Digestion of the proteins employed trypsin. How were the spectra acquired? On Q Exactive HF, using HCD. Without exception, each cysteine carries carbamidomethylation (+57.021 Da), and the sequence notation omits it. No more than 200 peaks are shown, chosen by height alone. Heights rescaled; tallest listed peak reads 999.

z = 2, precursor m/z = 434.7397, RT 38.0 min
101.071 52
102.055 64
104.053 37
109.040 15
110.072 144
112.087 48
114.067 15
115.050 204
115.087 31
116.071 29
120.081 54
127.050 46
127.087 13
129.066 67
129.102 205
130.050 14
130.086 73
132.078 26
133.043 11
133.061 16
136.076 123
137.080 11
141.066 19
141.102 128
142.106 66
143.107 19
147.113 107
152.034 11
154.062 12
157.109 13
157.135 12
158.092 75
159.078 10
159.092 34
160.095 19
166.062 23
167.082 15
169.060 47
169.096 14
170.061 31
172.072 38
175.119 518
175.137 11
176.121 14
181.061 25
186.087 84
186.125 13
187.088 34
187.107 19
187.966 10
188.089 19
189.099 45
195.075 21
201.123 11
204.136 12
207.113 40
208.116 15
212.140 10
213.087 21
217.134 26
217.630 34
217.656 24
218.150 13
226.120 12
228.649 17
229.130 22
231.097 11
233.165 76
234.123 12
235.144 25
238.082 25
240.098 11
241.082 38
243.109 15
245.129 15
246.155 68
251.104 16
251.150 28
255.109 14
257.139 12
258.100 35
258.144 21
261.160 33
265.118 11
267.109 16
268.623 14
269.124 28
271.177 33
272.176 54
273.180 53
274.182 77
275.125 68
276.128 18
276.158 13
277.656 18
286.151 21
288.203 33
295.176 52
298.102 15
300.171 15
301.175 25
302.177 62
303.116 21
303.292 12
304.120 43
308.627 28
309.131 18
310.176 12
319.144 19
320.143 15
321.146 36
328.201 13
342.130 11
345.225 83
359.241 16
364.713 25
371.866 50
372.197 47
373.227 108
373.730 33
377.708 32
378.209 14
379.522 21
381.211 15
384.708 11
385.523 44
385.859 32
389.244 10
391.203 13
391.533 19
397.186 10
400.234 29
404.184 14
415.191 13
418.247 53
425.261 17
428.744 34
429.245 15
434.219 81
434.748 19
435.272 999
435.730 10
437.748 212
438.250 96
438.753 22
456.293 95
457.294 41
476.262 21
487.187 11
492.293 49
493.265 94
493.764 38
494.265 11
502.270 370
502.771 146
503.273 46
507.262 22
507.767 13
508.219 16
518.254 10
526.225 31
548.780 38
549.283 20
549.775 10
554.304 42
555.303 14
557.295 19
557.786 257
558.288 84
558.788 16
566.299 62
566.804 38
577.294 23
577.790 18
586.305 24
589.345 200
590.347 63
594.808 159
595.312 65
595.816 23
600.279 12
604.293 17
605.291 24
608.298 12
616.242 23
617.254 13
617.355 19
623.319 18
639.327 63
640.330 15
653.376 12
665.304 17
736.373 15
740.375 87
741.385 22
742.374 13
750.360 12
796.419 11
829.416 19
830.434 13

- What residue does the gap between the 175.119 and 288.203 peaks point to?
  The gap equals 113.084 and corresponds to leucine or isoleucine (L/I), which has a residue mass of 113.084.

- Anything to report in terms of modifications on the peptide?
  No, nothing to report.

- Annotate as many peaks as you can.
  104.053: Imm-M, 112.087: Imm-R-NH3, 136.076: Imm-Y, 137.080: Imm-Y+i, 157.109: y1-H2O, 158.092: y1-NH3, 175.119: y1, 176.121: y1+i, 212.140: b2-H2O, 271.177: y2-NH3, 288.203: y2, 328.201: y3-NH3, 345.225: y3, 476.262: y4, 639.327: y5, 640.330: y5+i, 740.375: y6, 741.385: y6+i

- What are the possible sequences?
  - KTYMGLR, very strong